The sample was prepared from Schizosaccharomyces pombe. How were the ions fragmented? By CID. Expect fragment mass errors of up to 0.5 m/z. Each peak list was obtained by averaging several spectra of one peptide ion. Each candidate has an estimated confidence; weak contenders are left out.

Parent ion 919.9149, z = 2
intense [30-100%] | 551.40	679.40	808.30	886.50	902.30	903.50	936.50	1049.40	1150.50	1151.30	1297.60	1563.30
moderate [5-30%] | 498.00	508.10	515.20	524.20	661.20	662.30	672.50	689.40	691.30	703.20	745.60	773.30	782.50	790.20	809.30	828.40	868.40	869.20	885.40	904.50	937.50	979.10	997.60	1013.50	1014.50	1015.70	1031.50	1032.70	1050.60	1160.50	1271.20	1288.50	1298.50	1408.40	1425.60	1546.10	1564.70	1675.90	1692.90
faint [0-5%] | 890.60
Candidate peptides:
#1 LANDQFTLQEQC(cam)DEK | 0.99
Molecular formula: C76H119N21O30S
Calculated monoisotopic mass: 1837.8152 Da
Matched intensity: 69%
Protein match: Iron-sulfur assembly protein 2 (isa2, O43045)
Taxon: Schizosaccharomyces pombe
Residues whose order the peaks leave open: L1-D4, C12-E14
Peak identities: y(9) = 1150.50, y(6) = 808.30, y(8) = 1049.40, b(8)-17 = 886.50, y(10) = 1297.60, y(5) = 679.40, y(4) = 551.40, y(9) iso1 = 1151.30, y(7) = 936.50, b(7) or y(6)-18 = 790.20, y(10) iso1 = 1298.50, y(8) iso1 = 1050.60, b(11) = 1288.50, b(9)-17 = 1014.50, b(9) = 1031.50, y(5)-17 = 662.30, b(8)-18 = 885.40, y(11) = 1425.60, b(9)-18 = 1013.50, b(7)-17 = 773.30, b(14) = 1692.90, b(10) = 1160.50, y(5)-18 or a(6) = 661.20, y(6) iso1 = 809.30, b(9) iso1 = 1032.70, b(6) = 689.40, y(7) iso1 = 937.50, b(5)-18 = 524.20